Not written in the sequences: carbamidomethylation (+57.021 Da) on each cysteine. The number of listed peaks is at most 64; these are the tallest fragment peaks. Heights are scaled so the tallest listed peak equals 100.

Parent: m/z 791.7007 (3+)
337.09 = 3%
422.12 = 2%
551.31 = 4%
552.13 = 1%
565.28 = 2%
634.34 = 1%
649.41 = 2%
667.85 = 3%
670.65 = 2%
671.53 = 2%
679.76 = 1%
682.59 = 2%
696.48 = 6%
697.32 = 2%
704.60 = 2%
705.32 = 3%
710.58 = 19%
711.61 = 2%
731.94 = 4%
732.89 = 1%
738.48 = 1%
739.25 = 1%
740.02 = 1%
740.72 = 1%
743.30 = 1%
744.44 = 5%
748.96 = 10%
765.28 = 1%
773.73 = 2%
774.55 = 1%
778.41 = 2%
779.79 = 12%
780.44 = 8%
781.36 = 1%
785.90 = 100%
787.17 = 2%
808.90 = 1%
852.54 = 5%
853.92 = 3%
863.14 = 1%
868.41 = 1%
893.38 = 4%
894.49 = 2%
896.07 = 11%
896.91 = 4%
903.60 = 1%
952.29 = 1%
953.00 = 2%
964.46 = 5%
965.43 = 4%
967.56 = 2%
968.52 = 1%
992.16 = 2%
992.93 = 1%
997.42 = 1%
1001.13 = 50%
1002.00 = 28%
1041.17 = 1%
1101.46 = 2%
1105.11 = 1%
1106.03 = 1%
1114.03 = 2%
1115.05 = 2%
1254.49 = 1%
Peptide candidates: {"EDKPLSSEEQEHADEVQFGAK": 0.99}
Mods: none; Theoretical neutral mass: 2372.0768 Da; Precursor mass error: +1.5 ppm; Backbone bonds with an ion: 11 of 20; Measured neutral mass: 2372.080 Da
Fragment assignments: 649.41 y6, 778.41 y7, 893.38 y8, 964.46 y9, 551.31 y10²⁺, 744.44 y13²⁺, 852.54 y15²⁺, 896.07 y16²⁺, 1001.13 y18²⁺, 667.85 y18³⁺, 710.58 y19³⁺, 748.96 y20³⁺, 705.32 b12²⁺, 565.28 b5-H2O, 696.48 b12-H2O²⁺, 731.94 b13-H2O²⁺, 853.92 b15-H2O²⁺, 967.56 b17-H2O²⁺, 785.90 prec-H2O³⁺, 894.49 y8 iso1, 965.43 y9 iso1

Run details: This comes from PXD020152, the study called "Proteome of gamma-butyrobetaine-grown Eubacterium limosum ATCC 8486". Origin (species): Eubacterium limosum. Sample details: strain: ATCC 8486; genome: CP019962.1; material: cells; treatment: gamma-butyrobetaine as growth substrate; dose: 50 mM; medium: defined anaerobic low salt medium. The digesting enzyme was trypsin. For these measurements the instrument was Orbitrap Fusion. Expect fragment mass errors of up to 0.5 m/z.